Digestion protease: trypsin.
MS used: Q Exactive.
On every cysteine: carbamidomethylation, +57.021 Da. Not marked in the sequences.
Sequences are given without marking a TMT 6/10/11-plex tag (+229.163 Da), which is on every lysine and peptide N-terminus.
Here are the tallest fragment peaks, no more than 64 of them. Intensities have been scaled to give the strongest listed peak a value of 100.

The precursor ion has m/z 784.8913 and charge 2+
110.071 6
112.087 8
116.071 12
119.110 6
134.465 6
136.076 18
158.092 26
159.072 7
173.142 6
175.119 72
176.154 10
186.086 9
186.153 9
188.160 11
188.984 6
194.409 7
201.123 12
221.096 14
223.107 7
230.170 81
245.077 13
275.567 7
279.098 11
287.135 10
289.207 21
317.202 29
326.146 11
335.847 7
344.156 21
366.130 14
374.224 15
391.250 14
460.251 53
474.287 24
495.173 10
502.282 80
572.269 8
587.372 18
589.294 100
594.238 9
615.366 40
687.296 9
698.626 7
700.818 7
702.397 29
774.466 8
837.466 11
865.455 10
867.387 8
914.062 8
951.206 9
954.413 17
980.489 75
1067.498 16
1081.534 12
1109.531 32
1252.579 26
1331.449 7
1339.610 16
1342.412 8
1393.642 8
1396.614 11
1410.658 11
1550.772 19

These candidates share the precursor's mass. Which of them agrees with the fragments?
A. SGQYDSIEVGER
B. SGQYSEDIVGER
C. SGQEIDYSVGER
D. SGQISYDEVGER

D = SGQISYDEVGER.

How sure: very high, 99%
Peaks accounted for: 175.119: y1 +R, 460.251: y4 +VGE, 589.294: y5 +E, 867.387: y7 +YD, 954.413: y8 +S, 1067.498: y9 +I, 1252.579: y11 +GQ, 317.202: b1 +S, 374.224: b2 +G, 502.282: b3 +Q, 615.366: b4 +I, 702.397: b5 +S, 865.455: b6 +Y, 980.489: b7 +D, 1109.531: b8 +E, 158.092: y1-NH3, 287.135: y2-NH3, 344.156: y3-NH3, 572.269: y5-NH3, 687.296: y6-NH3, 289.207: a1, 474.287: a3, 587.372: a4, 837.466: a6, 1081.534: a8, 186.086: internal-GQ, 201.123: internal-IS, 245.077: internal-DE, 279.098: internal-YD, 366.130: internal-SYD, 495.173: internal-SYDE, 112.087: immonium R-NH3, 136.076: immonium Y, 230.170: whole tag